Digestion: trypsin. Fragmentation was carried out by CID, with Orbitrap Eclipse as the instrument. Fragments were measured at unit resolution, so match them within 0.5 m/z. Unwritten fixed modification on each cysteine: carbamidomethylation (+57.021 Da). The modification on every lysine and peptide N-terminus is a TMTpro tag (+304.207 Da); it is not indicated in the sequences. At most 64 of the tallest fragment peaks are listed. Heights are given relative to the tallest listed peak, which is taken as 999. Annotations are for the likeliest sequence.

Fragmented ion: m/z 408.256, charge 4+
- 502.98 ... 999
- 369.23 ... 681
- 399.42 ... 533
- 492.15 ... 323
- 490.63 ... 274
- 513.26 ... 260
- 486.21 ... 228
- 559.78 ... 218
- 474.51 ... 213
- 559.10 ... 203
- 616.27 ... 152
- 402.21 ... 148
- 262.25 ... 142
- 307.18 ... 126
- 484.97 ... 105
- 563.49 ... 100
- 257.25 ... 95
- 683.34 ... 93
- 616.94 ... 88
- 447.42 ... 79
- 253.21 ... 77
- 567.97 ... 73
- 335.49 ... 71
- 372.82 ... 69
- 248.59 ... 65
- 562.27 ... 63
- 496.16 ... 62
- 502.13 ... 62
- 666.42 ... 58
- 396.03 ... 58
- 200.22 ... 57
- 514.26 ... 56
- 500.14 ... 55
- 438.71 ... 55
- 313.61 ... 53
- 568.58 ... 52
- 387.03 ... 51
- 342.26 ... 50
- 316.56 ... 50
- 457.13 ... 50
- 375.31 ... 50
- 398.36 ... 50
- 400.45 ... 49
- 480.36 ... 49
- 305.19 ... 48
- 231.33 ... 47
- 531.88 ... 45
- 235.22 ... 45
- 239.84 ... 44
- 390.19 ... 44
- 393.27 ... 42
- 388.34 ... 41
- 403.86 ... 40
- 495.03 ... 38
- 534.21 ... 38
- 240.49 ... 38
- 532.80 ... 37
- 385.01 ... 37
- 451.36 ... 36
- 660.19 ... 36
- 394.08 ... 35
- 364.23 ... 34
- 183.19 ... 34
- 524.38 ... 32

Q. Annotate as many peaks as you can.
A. {"y2 +SR": 262.25, "y4 +NH": 513.26, "y4++": 257.25, "y6 +GL": 683.34, "b1++ +K": 369.23, "b3++ +PI": 474.51, "b4++ +G": 502.98, "b5++ +L": 559.78, "b6++ +N": 616.27, "b8+++ +HS": 486.21, "y4 isotope": 514.26}

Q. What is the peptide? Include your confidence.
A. KPIGLNHSR
Confidence: firm, 99%

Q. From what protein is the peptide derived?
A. Cytochrome P450 7B1 (Cyp7b1, Q60991), residues 476 to 484.

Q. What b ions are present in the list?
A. b1, b3, b4, b5, b6 and b8.